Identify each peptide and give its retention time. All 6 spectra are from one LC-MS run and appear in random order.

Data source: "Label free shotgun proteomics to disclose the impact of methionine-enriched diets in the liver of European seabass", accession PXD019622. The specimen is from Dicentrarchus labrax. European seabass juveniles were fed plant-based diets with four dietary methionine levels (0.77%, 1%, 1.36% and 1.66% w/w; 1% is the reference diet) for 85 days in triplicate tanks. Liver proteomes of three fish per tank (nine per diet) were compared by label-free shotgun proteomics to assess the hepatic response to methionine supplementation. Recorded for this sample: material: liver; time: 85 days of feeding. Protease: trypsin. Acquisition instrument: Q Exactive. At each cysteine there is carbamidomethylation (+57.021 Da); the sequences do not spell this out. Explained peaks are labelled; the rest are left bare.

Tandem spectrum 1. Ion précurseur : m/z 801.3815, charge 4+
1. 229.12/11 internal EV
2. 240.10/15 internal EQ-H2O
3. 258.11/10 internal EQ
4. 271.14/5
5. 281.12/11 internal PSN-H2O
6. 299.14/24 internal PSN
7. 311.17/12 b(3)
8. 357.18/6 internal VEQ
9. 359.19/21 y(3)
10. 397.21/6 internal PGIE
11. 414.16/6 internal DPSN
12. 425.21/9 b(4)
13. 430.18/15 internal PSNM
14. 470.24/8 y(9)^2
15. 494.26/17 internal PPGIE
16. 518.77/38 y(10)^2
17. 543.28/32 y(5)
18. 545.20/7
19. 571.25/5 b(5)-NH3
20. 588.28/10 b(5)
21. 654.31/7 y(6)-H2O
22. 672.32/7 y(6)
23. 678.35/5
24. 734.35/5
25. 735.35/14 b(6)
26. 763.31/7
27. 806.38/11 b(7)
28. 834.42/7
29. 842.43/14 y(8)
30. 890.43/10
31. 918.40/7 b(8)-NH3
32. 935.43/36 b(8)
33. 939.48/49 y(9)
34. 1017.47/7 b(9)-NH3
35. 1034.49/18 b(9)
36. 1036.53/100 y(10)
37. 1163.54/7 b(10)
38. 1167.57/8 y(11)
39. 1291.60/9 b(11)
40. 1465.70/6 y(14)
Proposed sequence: NPVNYFAEVEQLAFDPSNMPPGIEPSPDK (very high, 99%)
Recorded at 146.9 min

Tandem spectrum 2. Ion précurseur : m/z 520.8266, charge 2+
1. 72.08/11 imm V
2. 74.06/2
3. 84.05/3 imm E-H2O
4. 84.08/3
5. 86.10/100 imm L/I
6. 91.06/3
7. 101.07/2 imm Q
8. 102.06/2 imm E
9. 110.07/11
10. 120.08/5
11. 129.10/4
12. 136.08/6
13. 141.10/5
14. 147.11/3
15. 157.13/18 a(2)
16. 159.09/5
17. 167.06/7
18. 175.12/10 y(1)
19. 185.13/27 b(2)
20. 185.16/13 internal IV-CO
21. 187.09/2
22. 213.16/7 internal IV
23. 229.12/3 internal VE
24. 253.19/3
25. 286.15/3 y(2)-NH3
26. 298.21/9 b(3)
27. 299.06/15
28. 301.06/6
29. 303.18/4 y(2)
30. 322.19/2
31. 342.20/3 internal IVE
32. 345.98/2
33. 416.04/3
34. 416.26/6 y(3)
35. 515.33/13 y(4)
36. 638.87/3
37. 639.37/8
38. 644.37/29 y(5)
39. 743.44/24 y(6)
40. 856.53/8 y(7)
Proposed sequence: LAIVEVLQR (very high, 99%)
Recorded at 90.8 min

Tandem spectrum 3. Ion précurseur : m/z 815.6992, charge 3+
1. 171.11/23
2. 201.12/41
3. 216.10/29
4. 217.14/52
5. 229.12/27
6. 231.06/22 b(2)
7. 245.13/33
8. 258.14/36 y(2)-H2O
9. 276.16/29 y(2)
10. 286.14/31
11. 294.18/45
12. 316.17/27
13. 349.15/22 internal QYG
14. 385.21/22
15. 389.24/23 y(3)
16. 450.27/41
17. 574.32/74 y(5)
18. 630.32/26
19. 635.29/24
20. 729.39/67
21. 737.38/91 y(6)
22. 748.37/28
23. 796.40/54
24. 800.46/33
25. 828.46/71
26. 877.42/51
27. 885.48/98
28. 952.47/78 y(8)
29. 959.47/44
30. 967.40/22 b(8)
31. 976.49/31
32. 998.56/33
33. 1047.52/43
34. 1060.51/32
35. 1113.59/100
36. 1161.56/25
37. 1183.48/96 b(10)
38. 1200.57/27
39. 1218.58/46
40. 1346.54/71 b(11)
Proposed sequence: DDIEEDHLTDYFSQYGQIEK (very high, 99%)
Recorded at 115.9 min

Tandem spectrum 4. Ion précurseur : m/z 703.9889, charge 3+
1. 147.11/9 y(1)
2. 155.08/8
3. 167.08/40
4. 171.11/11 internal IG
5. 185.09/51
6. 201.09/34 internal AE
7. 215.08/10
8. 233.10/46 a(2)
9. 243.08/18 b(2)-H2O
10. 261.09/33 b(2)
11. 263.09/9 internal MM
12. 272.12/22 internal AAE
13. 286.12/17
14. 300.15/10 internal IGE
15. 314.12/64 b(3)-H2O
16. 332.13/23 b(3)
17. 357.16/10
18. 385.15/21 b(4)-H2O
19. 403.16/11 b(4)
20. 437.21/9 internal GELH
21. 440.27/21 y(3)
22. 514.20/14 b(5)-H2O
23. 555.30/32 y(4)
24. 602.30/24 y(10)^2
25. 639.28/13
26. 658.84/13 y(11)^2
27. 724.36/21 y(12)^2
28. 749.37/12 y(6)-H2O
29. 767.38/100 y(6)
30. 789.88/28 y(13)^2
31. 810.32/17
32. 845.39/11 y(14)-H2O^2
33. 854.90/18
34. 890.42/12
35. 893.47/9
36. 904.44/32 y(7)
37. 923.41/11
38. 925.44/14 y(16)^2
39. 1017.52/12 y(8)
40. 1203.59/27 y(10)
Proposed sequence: EMAAEMMIGELHPDDRHK (very high, 99%)
Recorded at 68.5 min

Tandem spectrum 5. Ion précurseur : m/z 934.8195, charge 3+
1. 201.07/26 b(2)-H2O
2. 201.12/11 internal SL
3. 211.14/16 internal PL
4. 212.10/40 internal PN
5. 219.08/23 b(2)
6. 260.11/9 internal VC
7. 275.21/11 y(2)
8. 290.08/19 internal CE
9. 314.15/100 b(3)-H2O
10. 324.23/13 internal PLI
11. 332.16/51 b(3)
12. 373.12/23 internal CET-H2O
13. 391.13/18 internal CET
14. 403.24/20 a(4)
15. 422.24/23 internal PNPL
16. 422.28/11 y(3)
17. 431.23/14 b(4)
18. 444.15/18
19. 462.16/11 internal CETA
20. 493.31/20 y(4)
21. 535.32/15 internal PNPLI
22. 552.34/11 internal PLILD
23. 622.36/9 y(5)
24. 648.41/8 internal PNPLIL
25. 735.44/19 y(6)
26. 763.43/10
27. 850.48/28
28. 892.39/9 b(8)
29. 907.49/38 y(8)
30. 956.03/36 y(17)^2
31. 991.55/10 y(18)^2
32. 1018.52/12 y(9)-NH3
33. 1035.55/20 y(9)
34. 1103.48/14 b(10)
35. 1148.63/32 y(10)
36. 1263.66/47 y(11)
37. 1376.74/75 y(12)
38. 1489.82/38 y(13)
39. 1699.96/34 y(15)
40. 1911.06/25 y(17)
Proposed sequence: MSLVCETAPNPLILDLQGDLEAFKK (very high, 99%)
Recorded at 143.9 min

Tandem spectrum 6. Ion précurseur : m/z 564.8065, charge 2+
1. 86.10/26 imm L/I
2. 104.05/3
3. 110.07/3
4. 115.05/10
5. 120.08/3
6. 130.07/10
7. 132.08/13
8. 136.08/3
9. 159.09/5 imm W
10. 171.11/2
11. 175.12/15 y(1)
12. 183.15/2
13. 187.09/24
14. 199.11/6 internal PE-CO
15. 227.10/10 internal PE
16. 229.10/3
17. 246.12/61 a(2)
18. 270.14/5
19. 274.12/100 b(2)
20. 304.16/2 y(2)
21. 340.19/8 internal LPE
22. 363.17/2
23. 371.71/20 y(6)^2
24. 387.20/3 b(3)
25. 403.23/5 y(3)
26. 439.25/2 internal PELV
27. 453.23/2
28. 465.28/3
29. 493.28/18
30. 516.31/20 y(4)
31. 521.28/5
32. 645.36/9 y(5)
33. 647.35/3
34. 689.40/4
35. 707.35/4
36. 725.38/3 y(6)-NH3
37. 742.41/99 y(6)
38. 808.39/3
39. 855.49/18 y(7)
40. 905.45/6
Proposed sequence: SWLPELVER (very high, 99%)
Recorded at 104.8 min